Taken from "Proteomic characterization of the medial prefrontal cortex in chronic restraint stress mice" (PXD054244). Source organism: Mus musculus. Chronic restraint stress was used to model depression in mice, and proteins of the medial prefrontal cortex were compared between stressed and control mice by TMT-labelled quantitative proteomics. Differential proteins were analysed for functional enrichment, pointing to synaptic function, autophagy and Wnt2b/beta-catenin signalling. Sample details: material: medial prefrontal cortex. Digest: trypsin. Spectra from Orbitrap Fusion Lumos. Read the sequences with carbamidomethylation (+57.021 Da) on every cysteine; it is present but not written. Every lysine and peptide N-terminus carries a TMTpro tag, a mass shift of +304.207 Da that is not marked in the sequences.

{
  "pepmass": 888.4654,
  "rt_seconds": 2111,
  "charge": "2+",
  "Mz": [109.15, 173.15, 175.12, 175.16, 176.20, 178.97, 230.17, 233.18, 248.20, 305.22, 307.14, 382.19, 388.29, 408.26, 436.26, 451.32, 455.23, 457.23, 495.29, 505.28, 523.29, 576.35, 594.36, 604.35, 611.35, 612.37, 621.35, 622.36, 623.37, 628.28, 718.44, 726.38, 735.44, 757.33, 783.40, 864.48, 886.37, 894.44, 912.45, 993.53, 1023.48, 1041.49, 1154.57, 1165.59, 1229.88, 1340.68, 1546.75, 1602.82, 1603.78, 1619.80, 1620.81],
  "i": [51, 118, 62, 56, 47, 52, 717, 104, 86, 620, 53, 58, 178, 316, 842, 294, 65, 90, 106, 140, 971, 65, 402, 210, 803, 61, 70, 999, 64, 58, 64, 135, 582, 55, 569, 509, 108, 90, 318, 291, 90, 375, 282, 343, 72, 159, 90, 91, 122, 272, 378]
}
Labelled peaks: 451.32 [y1 +K] | 611.35 [y2 +C] | 726.38 [y3 +D] | 783.40 [y4 +G] | 912.45 [y5 +E] | 1041.49 [y6 +E] | 1154.57 [y7 +I] | 1340.68 [y9 +SV] | 436.26 [b1 +M] | 523.29 [b2 +S] | 622.36 [b3 +V] | 735.44 [b4 +I] | 864.48 [b5 +E] | 993.53 [b6 +E] | 1165.59 [b8 +GD] | 894.44 [y5-18] | 1023.48 [y6-18] | 505.28 [b2-18] | 604.35 [b3-18] | 408.26 [a1] | 495.29 [a2] | 594.36 [a3] | 305.22 [whole tag]
What it could be:
1. MSVIEEGDCK	confident, 99%
Modifications: only the fixed ones; Calculated monoisotopic mass: 1774.9091 Da; Mass error: +4.0 ppm; Intensity explained: 74%; Bonds covered: 9 of 9; Protein: Glycogen phosphorylase, brain form (Pygb, Q8CI94); Organism: Mus musculus; Residues whose order the peaks leave open: none